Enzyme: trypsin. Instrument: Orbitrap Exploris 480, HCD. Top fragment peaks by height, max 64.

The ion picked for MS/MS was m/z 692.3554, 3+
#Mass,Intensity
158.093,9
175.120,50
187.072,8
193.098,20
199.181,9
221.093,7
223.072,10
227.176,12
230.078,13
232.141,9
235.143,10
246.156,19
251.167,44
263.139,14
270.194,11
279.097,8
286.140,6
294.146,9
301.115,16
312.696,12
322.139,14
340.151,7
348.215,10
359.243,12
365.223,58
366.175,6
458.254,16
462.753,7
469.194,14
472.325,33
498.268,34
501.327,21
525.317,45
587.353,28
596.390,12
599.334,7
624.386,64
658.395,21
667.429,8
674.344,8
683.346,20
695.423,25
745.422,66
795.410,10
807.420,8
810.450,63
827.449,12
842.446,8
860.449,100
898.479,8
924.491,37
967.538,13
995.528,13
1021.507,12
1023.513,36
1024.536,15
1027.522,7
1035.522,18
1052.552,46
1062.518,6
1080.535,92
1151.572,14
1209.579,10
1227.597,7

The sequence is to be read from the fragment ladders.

Taking the precursor at m/z 692.3554 with its charge of 3+, we get a neutral mass of 2074.044 Da.

y series from the C-terminal end, starting value H2O + H+ (19.018):
y1 175.120: +156.102 = R
y2 246.156: +71.036 = A
y3 359.243: +113.087 = L/I
y4 472.325: +113.082 = L/I
y5 587.353: +115.028 = D
y6 658.395: +71.042 = A
y7 745.422: +87.027 = S
y8 860.449: +115.027 = D
y9 1023.513: +163.064 = Y
y10 1080.535: +57.022 = G
y11 1151.572: +71.037 = A
How far from the last y ion to MH+? 923.48 = a stretch that the mass alone does not identify

For the b series, read from the N-terminus and start from a proton (1.007):
b2 270.194: +269.187 = a gap, perhaps L/I + R
b ion 525.317: +255.123 = a stretch that the mass alone does not identify
b ion 624.386: +99.069 = V
b ion 695.423: +71.037 = A
b ion 810.450: +115.027 = D
b ion 924.491: +114.041 = N
b ion 995.528: +71.037 = A
b ion 1052.552: +57.024 = G

From these steps alone: <269.187><255.123>VADNAGYDSADLLAR. Leu and Ile weigh the same, so both are written L.

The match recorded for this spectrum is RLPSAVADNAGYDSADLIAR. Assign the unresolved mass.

Gap 269.187 -> RL (269.185)
Gap 255.123 -> PSA (255.122)
Its calculated mass is 2074.044 Da, and the precursor gives 2074.044.

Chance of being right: 99%
Ion assignments:
y1	175.120
y2	246.156
y3	359.243
y4	472.325
y5	587.353
y6	658.395
y7	745.422
y8	860.449
y9	1023.513
y10	1080.535
y11	1151.572
b2	270.194
b5	525.317
b6	624.386
b6^2+	312.696
b7	695.423
b7^2+	348.215
b8	810.450
b9	924.491
b9^2+	462.753
b10	995.528
b10^2+	498.268
b11	1052.552
y1-NH3	158.093
y8-H2O	842.446
y10-H2O	1062.518
b11-NH3	1035.522
a6	596.390
a7	667.429
a10	967.538
internal AD	187.072
internal GY-CO	193.098
internal LI-CO	199.181
internal GY	221.093
internal LI	227.176
internal DN	230.078
internal YD	279.097
internal VAD	286.140
internal ADN	301.115